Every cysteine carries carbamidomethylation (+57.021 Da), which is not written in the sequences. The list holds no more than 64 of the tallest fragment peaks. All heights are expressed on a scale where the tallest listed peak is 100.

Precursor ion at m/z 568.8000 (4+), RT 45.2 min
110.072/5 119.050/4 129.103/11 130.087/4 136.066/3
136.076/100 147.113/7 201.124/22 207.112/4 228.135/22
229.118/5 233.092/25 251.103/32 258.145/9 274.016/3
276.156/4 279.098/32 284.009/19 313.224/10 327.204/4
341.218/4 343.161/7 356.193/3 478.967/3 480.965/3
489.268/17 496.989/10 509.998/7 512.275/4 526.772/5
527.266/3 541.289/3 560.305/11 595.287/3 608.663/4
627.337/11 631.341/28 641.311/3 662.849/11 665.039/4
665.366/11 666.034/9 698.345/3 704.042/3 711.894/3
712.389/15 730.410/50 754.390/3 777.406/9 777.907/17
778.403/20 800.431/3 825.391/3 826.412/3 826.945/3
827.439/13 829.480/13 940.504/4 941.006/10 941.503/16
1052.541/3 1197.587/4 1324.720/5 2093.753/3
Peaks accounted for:
mz,ion
110.07,H immonium
129.10,y1-H2O
130.09,y1-NH3
136.08,Y immonium
147.11,y1
201.12,internal DL-CO
228.14,internal LGG
229.12,internal DL
251.10,a2
258.15,y2-H2O
276.16,y2
279.10,b2
327.20,internal GGLV
341.22,internal LGGL
343.16,internal DLGG
489.27,y5
541.29,y11^2
560.31,y6
608.66,y18^3
631.34,y7
662.85,y13^2
665.37,y20^3
712.39,y14^2
730.41,y8
777.91,y15^2
778.40,y15^2 13C
827.44,y16^2
829.48,y9
941.01,y19^2
941.50,y19^2 13C
Best candidate: YDLGGLVMVKDN[+0.9840]HVVAAGGVEK
Probability: 0.99
Close rivals: none
Mods: deamidation on N12
Calculated monoisotopic mass: 2271.1569 Da
Taxon: Homo sapiens
Observed mass: 2271.171 Da

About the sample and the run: The sample material stems from Homo sapiens. Peptides were produced with trypsin as the protease. The technique used to fragment the peptides was HCD.